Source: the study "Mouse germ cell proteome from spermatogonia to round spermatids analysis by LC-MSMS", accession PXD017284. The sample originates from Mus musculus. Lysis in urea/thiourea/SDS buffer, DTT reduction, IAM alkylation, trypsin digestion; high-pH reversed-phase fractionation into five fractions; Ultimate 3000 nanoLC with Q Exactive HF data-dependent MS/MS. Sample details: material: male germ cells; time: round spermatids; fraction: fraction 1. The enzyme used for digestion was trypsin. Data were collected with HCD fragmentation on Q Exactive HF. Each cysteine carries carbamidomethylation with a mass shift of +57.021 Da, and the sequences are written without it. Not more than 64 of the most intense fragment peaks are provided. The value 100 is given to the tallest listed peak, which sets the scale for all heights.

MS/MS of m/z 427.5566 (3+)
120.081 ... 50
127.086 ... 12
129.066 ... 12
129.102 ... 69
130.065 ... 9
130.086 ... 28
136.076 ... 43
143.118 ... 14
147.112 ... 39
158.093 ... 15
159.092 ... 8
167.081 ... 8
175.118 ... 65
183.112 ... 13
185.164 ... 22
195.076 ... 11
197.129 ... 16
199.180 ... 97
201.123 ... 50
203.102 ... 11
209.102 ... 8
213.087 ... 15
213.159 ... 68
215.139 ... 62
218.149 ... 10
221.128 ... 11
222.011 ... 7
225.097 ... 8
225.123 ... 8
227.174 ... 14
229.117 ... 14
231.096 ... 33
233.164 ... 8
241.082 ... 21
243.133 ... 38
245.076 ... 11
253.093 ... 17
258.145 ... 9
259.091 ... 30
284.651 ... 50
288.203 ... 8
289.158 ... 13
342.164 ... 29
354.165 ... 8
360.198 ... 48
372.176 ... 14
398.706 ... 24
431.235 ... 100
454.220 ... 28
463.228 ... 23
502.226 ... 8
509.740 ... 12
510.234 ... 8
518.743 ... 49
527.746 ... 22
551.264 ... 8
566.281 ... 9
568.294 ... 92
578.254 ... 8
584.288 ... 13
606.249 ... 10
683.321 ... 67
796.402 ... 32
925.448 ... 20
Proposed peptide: LLEELDHAANR [high]
Molecular formula: C54H89N17O19; Calculated monoisotopic mass: 1279.6521 Da; Precursor mass error: -3.2 ppm; Matched intensity: 66%; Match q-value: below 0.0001; Protein: Zinc finger HIT domain-containing protein 2 (Znhit2, Q9QY66); Position in protein: 139-149
Annotation: 158.09 y1-NH3, 175.12 y1, 199.18 a2, 201.12 int. LD-CO, 209.10 int. HA, 215.14 int. LE-CO, 225.10 int. DH-CO, 225.12 int. LE-H2O, 227.17 b2, 229.12 int. LD, 231.10 int. EE-CO, 241.08 int. EE-H2O, 243.13 int. LE, 253.09 int. DH, 259.09 int. EE, 284.65 y5++, 289.16 y2, 342.16 y6++, 354.17 int. LEE-H2O, 360.20 y3, 372.18 int. LEE, 398.71 y7++, 431.24 y4, 454.22 y8-H2O++, 463.23 y8++, 518.74 y9-H2O++, 527.75 y9++, 551.26 y5-NH3, 568.29 y5, 584.29 y10++, 683.32 y6, 796.40 y7, 925.45 y8